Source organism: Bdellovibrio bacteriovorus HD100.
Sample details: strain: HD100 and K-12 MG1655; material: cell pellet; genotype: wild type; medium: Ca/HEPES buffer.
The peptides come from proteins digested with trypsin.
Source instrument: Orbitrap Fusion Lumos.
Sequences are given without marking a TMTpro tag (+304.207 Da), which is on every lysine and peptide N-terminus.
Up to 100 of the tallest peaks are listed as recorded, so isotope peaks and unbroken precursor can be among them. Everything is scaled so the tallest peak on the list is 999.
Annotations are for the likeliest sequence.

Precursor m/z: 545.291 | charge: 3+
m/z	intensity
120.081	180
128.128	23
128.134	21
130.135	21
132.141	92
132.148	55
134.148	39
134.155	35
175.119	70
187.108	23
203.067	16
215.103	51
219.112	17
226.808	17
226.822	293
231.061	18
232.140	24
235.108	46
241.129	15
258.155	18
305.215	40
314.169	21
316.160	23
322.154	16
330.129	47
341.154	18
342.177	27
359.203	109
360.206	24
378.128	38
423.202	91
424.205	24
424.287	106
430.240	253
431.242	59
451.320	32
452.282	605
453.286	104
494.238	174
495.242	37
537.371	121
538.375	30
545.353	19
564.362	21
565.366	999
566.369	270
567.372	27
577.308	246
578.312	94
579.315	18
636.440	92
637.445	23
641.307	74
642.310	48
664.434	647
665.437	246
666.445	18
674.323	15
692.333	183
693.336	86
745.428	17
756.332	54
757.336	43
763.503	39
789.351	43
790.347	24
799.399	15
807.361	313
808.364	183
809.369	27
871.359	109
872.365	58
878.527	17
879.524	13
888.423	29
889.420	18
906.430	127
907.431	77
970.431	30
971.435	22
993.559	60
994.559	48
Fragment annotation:
| m/z | ion |
|---|---|
| 175.119 | y1 +R |
| 322.154 | y2 +M(+15.99) |
| 423.202 | y3 +T |
| 494.238 | y4 +A |
| 641.307 | y5 +F |
| 756.332 | y6 +D |
| 871.359 | y7 +D |
| 970.431 | y8 +V |
| 452.282 | b1 +F |
| 565.366 | b2 +L |
| 664.434 | b3 +V |
| 763.503 | b4 +V |
| 878.527 | b5 +D |
| 993.559 | b6 +D |
| 258.155 | y2-CH4SO |
| 359.203 | y3-CH4SO |
| 430.240 | y4-CH4SO |
| 577.308 | y5-CH4SO |
| 692.333 | y6-CH4SO |
| 807.361 | y7-CH4SO |
| 906.430 | y8-CH4SO |
| 424.287 | a1 |
| 537.371 | a2 |
| 636.440 | a3 |
| 187.108 | internal VD-CO |
| 203.067 | internal DD-CO |
| 215.103 | internal VD |
| 219.112 | internal FA |
| 231.061 | internal DD |
| 314.169 | internal VVD |
| 330.129 | internal VDD |
| 378.128 | internal DDF |
| 120.081 | Imm-F |
| 305.215 | cleaved tag |
| 128.128 | reporter |
| 128.134 | reporter |
| 130.135 | reporter |
| 132.141 | reporter |
| 132.148 | reporter |
| 134.148 | reporter |
| 134.155 | reporter |
| 360.206 | y3-CH4SO M+1 |
| 424.205 | y3 M+1 |
| 431.242 | y4-CH4SO M+1 |
| 453.286 | b1 M+1 |
| 495.242 | y4 M+1 |
| 538.375 | a2 M+1 |
| 566.369 | b2 M+1 |
| 567.372 | b2 M+2 |
| 578.312 | y5-CH4SO M+1 |
| 579.315 | y5-CH4SO M+2 |
| 637.445 | a3 M+1 |
| 642.310 | y5 M+1 |
| 665.437 | b3 M+1 |
| 666.445 | b3 M+2 |
| 693.336 | y6-CH4SO M+1 |
| 757.336 | y6 M+1 |
| 808.364 | y7-CH4SO M+1 |
| 809.369 | y7-CH4SO M+2 |
| 872.365 | y7 M+1 |
| 879.524 | b5 M+1 |
| 907.431 | y8-CH4SO M+1 |
| 971.435 | y8 M+1 |
| 994.559 | b6 M+1 |
Proposed peptides: {"FLVVDDFATM(+15.99)R": "secure, 99%"}
Modified residues: oxidation on M10; Elemental formula: C68[13C]7H117N15[15N]2O21S; Cleavages seen: 10 of 10; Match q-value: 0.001; From protein: Chemotaxis protein CheY (cheY, Q6MM23); Position in protein: 21-31; Species: Bdellovibrio bacteriovorus; Observed mass: 1632.851 Da